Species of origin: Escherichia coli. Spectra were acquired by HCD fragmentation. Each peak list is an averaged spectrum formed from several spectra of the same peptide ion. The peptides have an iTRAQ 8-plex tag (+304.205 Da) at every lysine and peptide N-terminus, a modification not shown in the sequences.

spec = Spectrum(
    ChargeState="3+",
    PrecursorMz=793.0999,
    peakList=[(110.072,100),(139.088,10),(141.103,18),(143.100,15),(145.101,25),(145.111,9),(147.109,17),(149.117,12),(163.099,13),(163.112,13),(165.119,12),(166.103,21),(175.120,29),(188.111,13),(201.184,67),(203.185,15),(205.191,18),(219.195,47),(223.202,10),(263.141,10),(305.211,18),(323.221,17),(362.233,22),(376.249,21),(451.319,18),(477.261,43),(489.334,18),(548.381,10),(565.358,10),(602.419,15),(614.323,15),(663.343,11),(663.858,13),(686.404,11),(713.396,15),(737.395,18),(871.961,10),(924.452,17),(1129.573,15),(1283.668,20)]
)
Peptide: AIIPANIN(deam)HPESEPMIIGR
Confidence in the match: 60%
Next best: AIIPAN(deam)INHPESEPMIIGR - 30%
The fragments leave the site open.
Protein: Phosphomethylpyrimidine synthase (thiC, P30136); Organism: Escherichia coli
Fragment matches (top candidate):
110.072  imm. H
175.120  y1
305.211  whole tag
376.249  b1
489.334  b2
602.419  b3
686.404  y6